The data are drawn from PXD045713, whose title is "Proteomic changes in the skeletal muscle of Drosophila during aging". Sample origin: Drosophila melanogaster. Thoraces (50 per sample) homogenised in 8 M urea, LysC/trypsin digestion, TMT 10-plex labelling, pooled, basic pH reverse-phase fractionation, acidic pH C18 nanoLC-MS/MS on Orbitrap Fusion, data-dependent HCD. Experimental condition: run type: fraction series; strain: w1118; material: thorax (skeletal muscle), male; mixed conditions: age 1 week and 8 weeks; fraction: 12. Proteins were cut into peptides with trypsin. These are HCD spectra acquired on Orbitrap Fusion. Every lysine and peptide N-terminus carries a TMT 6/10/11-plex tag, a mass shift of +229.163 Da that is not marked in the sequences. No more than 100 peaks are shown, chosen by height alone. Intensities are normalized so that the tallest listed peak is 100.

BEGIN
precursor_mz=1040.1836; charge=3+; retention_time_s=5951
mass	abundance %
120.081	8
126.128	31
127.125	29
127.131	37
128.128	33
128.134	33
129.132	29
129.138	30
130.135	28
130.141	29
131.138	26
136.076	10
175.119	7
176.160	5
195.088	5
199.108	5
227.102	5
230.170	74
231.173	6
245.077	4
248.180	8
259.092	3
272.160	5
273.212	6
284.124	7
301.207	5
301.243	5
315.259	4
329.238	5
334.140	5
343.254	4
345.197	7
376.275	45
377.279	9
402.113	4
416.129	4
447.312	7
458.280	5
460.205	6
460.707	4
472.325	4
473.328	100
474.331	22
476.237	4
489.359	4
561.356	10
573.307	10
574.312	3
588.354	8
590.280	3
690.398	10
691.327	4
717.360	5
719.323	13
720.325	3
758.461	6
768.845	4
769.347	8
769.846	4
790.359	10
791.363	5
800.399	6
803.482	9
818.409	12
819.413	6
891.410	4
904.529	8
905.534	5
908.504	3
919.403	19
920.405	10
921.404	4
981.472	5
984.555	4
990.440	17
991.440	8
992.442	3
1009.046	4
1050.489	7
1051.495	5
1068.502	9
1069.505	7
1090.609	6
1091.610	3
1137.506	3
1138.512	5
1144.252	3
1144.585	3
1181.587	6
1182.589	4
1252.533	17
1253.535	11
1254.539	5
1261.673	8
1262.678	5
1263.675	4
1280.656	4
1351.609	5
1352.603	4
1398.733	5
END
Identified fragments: 376.275 y1 +K | 447.312 y2 +A | 561.356 y3 +N | 690.398 y4 +E | 803.482 y5 +I | 904.529 y6 +T | 1090.609 y7 +W | 1261.673 y9 +GN | 1398.733 y10 +H | 345.197 b1 +D | 476.237 b2 +M | 590.280 b3 +N | 719.323 b4 +E | 790.359 b5 +A | 919.403 b6 +E | 990.440 b7 +A | 1137.506 b8 +F | 1252.533 b9 +D | 1351.609 b10 +V | 691.327 a4 | 891.410 a6 | 334.140 int. AFD | 120.081 F immonium | 230.170 intact tag | 126.128 tag reporter | 127.125 tag reporter | 127.131 tag reporter | 128.128 tag reporter | 128.134 tag reporter | 129.132 tag reporter | 129.138 tag reporter | 130.135 tag reporter | 130.141 tag reporter | 131.138 tag reporter | 231.173 intact tag isotope | 377.279 y1 isotope | 720.325 b4 isotope | 791.363 b5 isotope | 905.534 y6 isotope | 920.405 b6 isotope | 921.404 b6 2nd isotope | 991.440 b7 isotope | 992.442 b7 2nd isotope | 1091.610 y7 isotope | 1138.512 b8 isotope | 1253.535 b9 isotope | 1254.539 b9 2nd isotope | 1262.678 y9 isotope | 1263.675 y9 2nd isotope | 1352.603 b10 isotope
Candidate peptides:
1. DMNEAEAFDVNAAIHGNWTIENAK [99%]
PTMs: only the fixed ones
Theoretical neutral mass: 3117.5231 Da
Precursor error: +1.9 ppm
Backbone bonds with an ion: 19 of 23
From protein: Dosage compensation regulator mle (mle, P24785)
Position in protein: 148-171